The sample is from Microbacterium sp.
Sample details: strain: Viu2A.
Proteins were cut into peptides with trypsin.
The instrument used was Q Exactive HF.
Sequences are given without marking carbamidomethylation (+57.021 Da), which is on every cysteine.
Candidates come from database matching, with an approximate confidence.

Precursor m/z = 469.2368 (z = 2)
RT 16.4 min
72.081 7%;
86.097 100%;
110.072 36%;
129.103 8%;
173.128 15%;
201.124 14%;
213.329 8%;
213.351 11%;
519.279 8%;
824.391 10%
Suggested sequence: LSAM(+15.99)TAAEK (strong)
PTMs: oxidation on M4
Chemical formula: C38H68N10O15S
Mass error: +0.4 ppm
Backbone bonds with an ion: 3 of 8
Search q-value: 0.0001
Protein: RNA polymerase sigma factor (NMQ05_08380, A0ACD4BAZ8)
Precursor neutral mass: 936.459 Da
Order taken from the database: A3-M4, T5-K9
Assignments: 86.097 immonium L/I, 129.103 y1-H2O, 173.128 a2, 201.124 b2, 519.279 y5, 824.391 y8